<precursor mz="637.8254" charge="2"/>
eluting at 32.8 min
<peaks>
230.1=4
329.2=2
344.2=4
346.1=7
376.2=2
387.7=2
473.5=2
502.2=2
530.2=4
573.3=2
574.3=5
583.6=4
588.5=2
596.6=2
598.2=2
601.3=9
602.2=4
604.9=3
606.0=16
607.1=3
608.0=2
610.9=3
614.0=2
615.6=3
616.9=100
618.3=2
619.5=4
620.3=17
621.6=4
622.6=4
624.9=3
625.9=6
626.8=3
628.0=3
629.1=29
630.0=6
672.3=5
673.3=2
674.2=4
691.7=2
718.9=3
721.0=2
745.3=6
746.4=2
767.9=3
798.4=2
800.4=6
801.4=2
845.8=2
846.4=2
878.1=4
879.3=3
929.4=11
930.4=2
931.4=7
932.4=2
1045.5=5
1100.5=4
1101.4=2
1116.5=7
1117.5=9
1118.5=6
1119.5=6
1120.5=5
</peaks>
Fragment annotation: y3 346.1, y6 674.2, y7 745.3, y8 931.4, b1 344.2, b2 530.2, b3 601.3, b4 672.3, b5 800.4, b6 929.4, b8 1100.5, a2 502.2, a3 573.3, p-H2O 2+ 629.1, b3 iso1 602.2, b4 iso1 673.3, y7 iso1 746.4, b5 iso1 801.4, b6 iso1 930.4, y8 iso1 932.4, b8 iso1 1101.4
Best hit: (tmt)-NWAAQEGNR
Confidence: firm, 99%
Mods: a TMT 6/10/11-plex tag on the N-terminus
Molecular formula: C51[13C]4H84N17[15N]O17
Intensity explained: 30%
Bonds covered: 7 of 8
Organism: Mus musculus

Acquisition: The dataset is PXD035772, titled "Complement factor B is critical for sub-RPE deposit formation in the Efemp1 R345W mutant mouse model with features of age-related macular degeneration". Source organism: Mus musculus. Enzyme used for proteolysis: trypsin. Recorded with CID fragmentation (instrument: Orbitrap Fusion Lumos). Fragment tolerance: 0.5 m/z.